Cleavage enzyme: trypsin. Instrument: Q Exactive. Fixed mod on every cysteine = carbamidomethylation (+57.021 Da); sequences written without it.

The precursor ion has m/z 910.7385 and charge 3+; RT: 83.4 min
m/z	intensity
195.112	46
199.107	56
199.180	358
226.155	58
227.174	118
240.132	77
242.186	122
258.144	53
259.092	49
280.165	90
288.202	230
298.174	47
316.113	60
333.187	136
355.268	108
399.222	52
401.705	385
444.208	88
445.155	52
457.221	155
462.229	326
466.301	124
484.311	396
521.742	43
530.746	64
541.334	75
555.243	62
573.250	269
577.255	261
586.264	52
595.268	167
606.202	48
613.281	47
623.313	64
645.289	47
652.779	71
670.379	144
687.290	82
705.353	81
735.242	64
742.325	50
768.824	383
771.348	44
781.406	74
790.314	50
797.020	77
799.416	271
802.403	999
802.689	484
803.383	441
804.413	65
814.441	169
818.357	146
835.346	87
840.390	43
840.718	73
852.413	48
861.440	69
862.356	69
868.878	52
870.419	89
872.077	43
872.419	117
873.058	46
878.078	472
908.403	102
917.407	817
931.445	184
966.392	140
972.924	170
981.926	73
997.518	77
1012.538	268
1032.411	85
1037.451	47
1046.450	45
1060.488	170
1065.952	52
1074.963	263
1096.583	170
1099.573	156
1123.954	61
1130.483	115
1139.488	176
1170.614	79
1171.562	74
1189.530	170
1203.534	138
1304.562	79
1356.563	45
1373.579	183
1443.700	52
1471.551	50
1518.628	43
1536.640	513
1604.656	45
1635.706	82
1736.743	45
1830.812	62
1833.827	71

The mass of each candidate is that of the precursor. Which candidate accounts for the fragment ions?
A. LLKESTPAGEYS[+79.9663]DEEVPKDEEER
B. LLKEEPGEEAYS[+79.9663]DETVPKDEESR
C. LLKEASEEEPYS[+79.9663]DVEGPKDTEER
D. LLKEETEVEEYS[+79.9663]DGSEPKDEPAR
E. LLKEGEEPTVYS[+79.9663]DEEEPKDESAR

Candidate E.

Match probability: 99%
Fragment ions:
333.187 → y3
462.229 → y4
577.255 → y5
705.353 → y6
802.403 → y7
401.705 → y7++
931.445 → y8
1060.488 → y9
530.746 → y9++
1189.530 → y10
595.268 → y10++
1304.562 → y11
652.779 → y11++
1471.551 → y12
966.392 → y16++
1123.954 → y19++
835.346 → y21+++
227.174 → b2
355.268 → b3
484.311 → b4
541.334 → b5
670.379 → b6
799.416 → b7
997.518 → b9
1096.583 → b10
457.221 → y8-H2O++
521.742 → y9-H2O++
586.264 → y10-H2O++
1373.579 → y12-H3PO4
687.290 → y12-H3PO4++
1536.640 → y13-H3PO4
768.824 → y13-H3PO4++
1635.706 → y14-H3PO4
818.357 → y14-H3PO4++
1736.743 → y15-H3PO4
868.878 → y15-H3PO4++
917.407 → y16-H3PO4++
981.926 → y17-H3PO4++
1046.450 → y18-H3PO4++
1074.963 → y19-H3PO4++
1139.488 → y20-H3PO4++
1203.534 → y21-H3PO4++
466.301 → b4-H2O
781.406 → b7-H2O
1443.700 → b13-H3PO4
1830.812 → b16-H3PO4
199.180 → a2
878.078 → precursor-H3PO4+++
199.107 → int(PT)
226.155 → int(PK)
240.132 → int(KE-H2O)
242.186 → int(LK)
258.144 → int(KE)
259.092 → int(EE)
280.165 → int(PTV-H2O)
298.174 → int(PTV)
316.113 → int(EGE)
444.208 → int(KEGE)
445.155 → int(EGEE)